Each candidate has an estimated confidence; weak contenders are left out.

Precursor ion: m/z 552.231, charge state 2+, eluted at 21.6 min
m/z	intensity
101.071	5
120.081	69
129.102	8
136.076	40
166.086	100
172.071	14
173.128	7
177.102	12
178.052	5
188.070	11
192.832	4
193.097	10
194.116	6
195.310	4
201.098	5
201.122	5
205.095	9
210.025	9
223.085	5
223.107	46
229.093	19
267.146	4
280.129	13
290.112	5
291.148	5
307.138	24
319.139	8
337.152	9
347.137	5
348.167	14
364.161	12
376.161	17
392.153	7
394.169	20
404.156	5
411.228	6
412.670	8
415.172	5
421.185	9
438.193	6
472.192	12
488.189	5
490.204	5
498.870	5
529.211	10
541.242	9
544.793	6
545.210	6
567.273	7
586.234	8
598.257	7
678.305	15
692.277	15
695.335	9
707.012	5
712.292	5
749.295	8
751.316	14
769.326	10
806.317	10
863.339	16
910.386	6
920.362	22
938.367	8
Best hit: GGGYGGGGFGGGGF [confident]
Mods: none
Formula: C49H62N14O16
Calculated mass: 1102.4468 Da
Share of listed intensity explained: 61%
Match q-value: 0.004
Order not fixed by the main ion series: none
Marked peaks: imm F = 120.081; imm Y = 136.076; y1 = 166.086; b3 = 172.071; y2-H2O = 205.095; y2 = 223.107; internal GGGG = 229.093; y3 = 280.129; y4-H2O = 319.139; y4 = 337.152; a5 = 364.161; b5 = 392.153; y5 = 394.169; b7-H2O = 488.189; y6 = 541.242; b8-H2O = 545.210; y7 = 598.257; b9-H2O = 692.277; y9 = 712.292; b10-H2O = 749.295; y10 = 769.326; b11-H2O = 806.317; b12-H2O = 863.339; b13-H2O = 920.362; b13 = 938.367

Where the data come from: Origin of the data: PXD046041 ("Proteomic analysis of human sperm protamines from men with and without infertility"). organism=Homo sapiens. Sample conditions: material: sperm; extract: acid-extracted protamines, gel bands of protamine 1 and 2. Digestion was done with chymotrypsin. MS instrument: Orbitrap Fusion Lumos.